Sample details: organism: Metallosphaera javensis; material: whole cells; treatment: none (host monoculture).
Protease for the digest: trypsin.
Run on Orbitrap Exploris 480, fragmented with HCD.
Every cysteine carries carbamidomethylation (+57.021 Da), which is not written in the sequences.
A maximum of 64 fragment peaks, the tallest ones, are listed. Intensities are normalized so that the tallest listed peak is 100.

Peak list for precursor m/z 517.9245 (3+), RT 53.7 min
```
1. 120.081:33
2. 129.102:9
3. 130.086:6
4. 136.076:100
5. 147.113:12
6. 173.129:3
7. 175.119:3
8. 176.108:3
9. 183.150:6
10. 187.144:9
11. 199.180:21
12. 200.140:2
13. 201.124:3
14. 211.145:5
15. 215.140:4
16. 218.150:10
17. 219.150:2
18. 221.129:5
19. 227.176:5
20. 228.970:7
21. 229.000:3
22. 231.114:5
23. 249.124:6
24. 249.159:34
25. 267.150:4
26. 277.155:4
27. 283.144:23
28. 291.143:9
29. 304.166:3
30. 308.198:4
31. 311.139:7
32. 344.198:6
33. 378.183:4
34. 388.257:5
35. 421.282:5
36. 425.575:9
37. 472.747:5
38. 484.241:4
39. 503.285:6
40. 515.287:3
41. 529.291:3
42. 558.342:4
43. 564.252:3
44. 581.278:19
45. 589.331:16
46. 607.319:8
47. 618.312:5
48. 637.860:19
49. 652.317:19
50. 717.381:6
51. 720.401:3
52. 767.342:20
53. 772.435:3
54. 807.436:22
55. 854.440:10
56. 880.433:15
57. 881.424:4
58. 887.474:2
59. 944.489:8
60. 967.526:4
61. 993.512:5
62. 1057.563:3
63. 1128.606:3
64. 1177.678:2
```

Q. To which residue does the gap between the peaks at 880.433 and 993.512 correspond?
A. Between the peaks lies a gap of 113.079, matching leucine or isoleucine (L/I), for which the residue mass is 113.084.

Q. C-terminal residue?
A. D = aspartate.

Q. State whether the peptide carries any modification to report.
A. No, there is none to report.

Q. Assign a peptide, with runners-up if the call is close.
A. YFFTIIDAPGHRD (confident)

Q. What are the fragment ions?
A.
ion	m/z
imm F	120.08
imm Y	136.08
int. TI-CO	187.14
int. II-CO	199.18
int. TI	215.14
int. FT-CO	221.13
int. II	227.18
int. FT-H2O	231.11
int. FT	249.12
a2+	283.14
y5++	291.14
b2+	311.14
y5-NH3+	564.25
y5+	581.28
y6+	652.32
y7+	767.34
y8+	880.43
y9+	993.51

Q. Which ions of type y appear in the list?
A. y5, y6, y7, y8 and y9.